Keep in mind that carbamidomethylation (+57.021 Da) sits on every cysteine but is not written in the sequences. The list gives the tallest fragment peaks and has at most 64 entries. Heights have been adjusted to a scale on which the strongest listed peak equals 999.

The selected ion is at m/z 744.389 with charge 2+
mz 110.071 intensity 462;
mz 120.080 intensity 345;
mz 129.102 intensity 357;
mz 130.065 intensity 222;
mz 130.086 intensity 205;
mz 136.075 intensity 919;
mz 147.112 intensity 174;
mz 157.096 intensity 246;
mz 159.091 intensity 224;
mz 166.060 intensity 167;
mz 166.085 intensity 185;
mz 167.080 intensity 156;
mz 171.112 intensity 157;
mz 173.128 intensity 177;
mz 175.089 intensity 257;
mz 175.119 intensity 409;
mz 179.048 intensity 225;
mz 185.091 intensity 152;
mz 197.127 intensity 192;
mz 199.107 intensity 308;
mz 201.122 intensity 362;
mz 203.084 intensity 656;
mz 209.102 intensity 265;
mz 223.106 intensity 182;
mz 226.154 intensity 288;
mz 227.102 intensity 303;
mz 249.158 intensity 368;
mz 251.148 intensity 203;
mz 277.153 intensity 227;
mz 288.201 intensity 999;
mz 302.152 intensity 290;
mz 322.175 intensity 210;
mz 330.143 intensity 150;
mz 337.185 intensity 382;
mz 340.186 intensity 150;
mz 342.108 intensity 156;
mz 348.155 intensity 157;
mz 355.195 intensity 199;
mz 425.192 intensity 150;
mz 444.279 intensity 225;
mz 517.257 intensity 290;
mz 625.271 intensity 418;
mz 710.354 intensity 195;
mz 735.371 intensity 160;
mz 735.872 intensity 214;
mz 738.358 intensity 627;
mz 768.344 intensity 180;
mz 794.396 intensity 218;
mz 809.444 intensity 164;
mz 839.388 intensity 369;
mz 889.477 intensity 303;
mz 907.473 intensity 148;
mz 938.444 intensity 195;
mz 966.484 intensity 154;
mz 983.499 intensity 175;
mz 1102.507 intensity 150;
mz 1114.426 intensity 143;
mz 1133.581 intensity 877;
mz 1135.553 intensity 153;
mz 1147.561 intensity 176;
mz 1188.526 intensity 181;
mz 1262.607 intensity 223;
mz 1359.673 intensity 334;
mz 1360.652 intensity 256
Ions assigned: 136.075 [immonium Y], 175.119 [y1], 226.154 [b2], 288.201 [y2], 322.175 [internal PEL-H2O], 337.185 [b3-H2O], 340.186 [internal PEL], 355.195 [b3], 735.371 [precursor-H2O²⁺], 735.872 [precursor-NH3²⁺], 794.396 [y6], 889.477 [y7-H2O], 907.473 [y7], 1133.581 [y9], 1262.607 [y10], 1359.673 [y11]
Suggested sequence: KPEPELVYEDLR [99%]
PTMs: none
Molecular formula: C67H106N16O22
Calculated mass: 1486.7668 Da
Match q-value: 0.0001
Taxon: Homo sapiens
Order not shown by the fragments: P4-E5, V7-D10

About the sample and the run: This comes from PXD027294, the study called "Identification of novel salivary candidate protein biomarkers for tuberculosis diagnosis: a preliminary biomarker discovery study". This sample is of Homo sapiens origin. Sample conditions: material: saliva. The peptides come from proteins digested with trypsin. Instrument and fragmentation method: Q Exactive, HCD.